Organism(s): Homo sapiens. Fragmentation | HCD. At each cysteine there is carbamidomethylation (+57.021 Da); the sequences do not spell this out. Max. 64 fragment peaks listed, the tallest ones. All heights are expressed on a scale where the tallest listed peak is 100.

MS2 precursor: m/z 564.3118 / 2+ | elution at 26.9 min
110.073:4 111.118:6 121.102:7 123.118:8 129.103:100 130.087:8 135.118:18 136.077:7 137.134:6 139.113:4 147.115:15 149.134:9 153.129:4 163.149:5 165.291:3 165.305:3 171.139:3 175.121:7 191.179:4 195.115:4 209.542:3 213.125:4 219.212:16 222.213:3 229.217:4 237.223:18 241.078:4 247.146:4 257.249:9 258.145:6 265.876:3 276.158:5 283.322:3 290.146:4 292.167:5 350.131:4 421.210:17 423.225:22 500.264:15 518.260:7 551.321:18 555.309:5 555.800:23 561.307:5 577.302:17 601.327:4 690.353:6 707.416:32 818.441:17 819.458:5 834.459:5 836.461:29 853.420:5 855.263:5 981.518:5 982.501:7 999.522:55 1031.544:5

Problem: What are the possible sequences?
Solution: KYEGVKFEK
Conf.: very strong, 99%

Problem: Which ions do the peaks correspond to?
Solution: 147.115 [y1], 276.158 [y2], 423.225 [y3], 551.321 [y4], 707.416 [y6], 836.461 [y7], 999.522 [y8], 500.264 [y8^2], 292.167 [b2], 421.210 [b3], 577.302 [b5], 981.518 [b8], 129.103 [y1-18], 130.087 [y1-17], 258.145 [y2-18], 818.441 [y7-18], 982.501 [y8-17], 834.459 [b7-18], 555.309 [precursor-18^2], 555.800 [precursor-17^2], 136.077 [immonium Y]

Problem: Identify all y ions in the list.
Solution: y1, y2, y3, y4, y6, y7 and y8.

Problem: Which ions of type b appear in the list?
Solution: b2, b3, b5 and b8.

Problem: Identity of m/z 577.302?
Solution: The ion at m/z 577.302 is b5, corresponding to the first 5 residues (KYEGV), charge 1+.

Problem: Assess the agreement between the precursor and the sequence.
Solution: Referenced to the computed m/z of 564.3084, the error is +6.0 ppm.